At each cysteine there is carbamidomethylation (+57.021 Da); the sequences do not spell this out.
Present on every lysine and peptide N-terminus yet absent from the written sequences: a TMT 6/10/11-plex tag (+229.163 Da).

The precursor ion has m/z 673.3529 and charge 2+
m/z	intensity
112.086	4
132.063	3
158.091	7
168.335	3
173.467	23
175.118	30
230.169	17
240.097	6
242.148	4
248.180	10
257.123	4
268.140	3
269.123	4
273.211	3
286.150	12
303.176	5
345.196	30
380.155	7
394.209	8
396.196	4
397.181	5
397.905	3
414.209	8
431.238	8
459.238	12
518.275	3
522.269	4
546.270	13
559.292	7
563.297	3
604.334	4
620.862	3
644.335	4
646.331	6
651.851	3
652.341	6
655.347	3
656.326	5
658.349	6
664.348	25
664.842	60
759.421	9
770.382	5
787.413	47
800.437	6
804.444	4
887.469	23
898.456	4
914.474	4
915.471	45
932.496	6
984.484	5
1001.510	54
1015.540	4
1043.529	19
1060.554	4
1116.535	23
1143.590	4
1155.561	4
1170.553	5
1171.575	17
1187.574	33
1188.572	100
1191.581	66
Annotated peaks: immonium R-NH3 at 112.09, y1-NH3 at 158.09, y1 at 175.12, cleaved tag at 230.17, internal-QL at 242.15, internal-QQ at 257.12, y2-NH3 at 286.15, y2 at 303.18, b1 at 345.20, y3-NH3 at 414.21, y3 at 431.24, b2 at 459.24, a3 at 518.28, b3 at 546.27, y4 at 559.29, y5-NH3 at 655.35, prec-H2O++ at 664.35, prec-NH3++ at 664.84, a5 at 759.42, b5-NH3 at 770.38, b5 at 787.41, y6 at 800.44, y7 at 887.47, b6 at 915.47, y8-NH3 at 984.48, y8 at 1001.51, a7 at 1015.54, b7 at 1043.53
Plausible peptides:
1) DNSQLQQQR - very strong, 99%
Modifications: only the fixed ones
Theoretical neutral mass: 1344.6949 Da
Precursor mass error: -2.7 ppm
Share of listed intensity explained: 54%
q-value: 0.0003
Protein: Uncharacterized protein (CTHT_0019780, G0S360)
Position in protein: 748-756
Species: Chaetomium thermophilum
Residues the ladder does not order: Q4-L5

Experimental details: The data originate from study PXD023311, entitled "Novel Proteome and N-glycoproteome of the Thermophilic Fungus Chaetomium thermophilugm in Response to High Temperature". Organism(s): Thermochaetoides thermophila. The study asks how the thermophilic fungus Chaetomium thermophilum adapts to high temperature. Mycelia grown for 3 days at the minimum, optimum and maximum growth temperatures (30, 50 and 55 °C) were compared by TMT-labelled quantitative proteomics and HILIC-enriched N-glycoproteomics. Mycelium ground in liquid nitrogen, phenol extraction, trypsin digestion, TMT-10plex labelling, high-pH reversed-phase fractionation; HILIC glycopeptide enrichment with PNGase F deglycosylation; nanoLC-MS/MS data-dependent acquisition on Orbitrap. Sample conditions: strain: CGMCC 3.17990; material: mycelium; medium: CCM medium; time: 3 days growth; temperature: 30, 50 and 55 °C mixed in one TMT set; fraction: 7. Protease for the digest: trypsin. Peptides were fragmented with HCD and the spectra were recorded on Q Exactive Plus.